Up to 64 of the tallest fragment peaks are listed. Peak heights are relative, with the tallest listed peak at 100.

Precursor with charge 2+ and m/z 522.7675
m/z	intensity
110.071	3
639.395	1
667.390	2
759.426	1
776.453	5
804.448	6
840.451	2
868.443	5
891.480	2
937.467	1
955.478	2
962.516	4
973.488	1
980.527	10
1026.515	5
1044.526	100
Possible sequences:
1. RM(ox)KLGEHSA, 0.90
Calculated monoisotopic mass: 1043.5182 Da
Bonds covered: 2 of 8
Protein match: Paired box protein Pax-7 (PAX7, P23759)
Protein positions: 484-492
Protein's organism: Homo sapiens
Measured neutral mass: 1043.520 Da
Stretches of unproven order: R1-H7
Fragment annotation:
868.443 b7
955.478 b8
667.390 b6-CH4SO
804.448 b7-CH4SO
891.480 b8-CH4SO
937.467 b8-H2O
840.451 a7
1044.526 precursor
110.071 imm H

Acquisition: The sample under study is from Homo sapiens. Sample details: run type: fraction series; strain: SK-N-MC expressing HLA-A*02:01; material: cells; health: Ewing sarcoma; treatment: untreated; extract: HLA class I peptides (bb7.2 immunoprecipitation); fraction: 10. Measurement was carried out with no protease digestion. Spectrometer: Orbitrap Fusion.